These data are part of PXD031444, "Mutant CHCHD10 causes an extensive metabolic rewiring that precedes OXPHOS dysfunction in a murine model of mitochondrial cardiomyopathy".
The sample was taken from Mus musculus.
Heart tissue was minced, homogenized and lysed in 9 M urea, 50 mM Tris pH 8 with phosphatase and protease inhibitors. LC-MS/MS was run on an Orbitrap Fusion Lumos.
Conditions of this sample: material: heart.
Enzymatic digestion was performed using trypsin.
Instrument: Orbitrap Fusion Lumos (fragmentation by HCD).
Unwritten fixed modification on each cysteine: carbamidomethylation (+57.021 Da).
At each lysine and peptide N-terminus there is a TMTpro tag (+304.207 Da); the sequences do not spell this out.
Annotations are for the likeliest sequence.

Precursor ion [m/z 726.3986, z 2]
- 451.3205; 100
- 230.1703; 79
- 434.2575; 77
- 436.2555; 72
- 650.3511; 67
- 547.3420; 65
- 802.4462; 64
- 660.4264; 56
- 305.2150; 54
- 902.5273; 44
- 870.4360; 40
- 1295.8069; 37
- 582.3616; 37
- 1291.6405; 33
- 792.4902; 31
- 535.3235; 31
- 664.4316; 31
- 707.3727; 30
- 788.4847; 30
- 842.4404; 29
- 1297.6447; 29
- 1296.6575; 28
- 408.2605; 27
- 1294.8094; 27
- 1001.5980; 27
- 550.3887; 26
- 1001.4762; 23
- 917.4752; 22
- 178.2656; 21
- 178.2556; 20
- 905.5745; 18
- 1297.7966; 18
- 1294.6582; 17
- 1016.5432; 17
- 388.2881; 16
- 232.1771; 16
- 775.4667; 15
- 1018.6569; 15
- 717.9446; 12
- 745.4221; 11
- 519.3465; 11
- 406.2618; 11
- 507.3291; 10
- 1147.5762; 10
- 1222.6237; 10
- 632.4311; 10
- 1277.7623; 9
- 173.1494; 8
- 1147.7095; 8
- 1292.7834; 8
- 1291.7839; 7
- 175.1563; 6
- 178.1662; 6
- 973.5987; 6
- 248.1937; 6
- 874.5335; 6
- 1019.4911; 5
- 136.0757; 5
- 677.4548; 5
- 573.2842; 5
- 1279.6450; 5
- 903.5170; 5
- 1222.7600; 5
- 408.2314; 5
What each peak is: 451.3205 = y1, 436.2555 = b1, 650.3511 = b3, 802.4462 = y4, 305.2150 = intact tag, 870.4360 = b5, 582.3616 = y2, 535.3235 = b2, 707.3727 = b4, 842.4404 = a5, 408.2605 = a1, 1001.4762 = b6, 917.4752 = y5, 1016.5432 = y6, 745.4221 = y3, 507.3291 = a2, 136.0757 = imm Y
Best candidate: MVDGYMK (near certain, 99%)
Error: +1.2 ppm
Protein match: Histone-lysine N-methyltransferase Smyd1 (Smyd1, P97443)
Protein positions: 377-383
Species: Mus musculus
Measured neutral mass: 1450.783 Da
Stretches of unproven order: none
Probable second peptide in the scan: ELIQNVK (2+), giving 547.3420 = b2, 550.3887 = y2, 660.4264 = b3, 664.4316 = y3, 788.4847 = b4, 792.4902 = y4, 902.5273 = b5, 905.5745 = y5, 1001.5980 = b6, 1018.6569 = y6